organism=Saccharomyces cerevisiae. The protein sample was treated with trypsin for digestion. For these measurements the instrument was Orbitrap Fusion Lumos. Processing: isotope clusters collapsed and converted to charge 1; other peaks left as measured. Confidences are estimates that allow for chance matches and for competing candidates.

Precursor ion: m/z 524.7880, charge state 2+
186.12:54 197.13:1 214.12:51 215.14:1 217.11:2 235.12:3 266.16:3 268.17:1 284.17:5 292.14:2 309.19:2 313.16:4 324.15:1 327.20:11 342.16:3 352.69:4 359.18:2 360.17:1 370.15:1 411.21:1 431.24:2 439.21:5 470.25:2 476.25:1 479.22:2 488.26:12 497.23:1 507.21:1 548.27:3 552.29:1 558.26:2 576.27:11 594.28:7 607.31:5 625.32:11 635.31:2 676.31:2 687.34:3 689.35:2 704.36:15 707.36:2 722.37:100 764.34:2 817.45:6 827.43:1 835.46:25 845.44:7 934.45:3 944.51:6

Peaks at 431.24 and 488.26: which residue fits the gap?
The peaks are 57.02 apart, matching glycine (G) with residue mass 57.02.

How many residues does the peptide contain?
Its length is 9 residues.

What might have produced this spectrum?
NVIPHGFHK
Probability: 99%

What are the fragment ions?
186.12 (a2) | 214.12 (b2) | 235.12 (int PH) | 266.16 (y2-H2O) | 284.17 (y2) | 292.14 (int PHG) | 309.19 (b3-H2O) | 313.16 (y5++) | 327.20 (b3) | 342.16 (int HGF) | 431.24 (y3) | 439.21 (int PHGF) | 470.25 (y4-H2O) | 479.22 (int HGFH) | 488.26 (y4) | 576.27 (int PHGFH) | 625.32 (y5) | 722.37 (y6) | 835.46 (y7)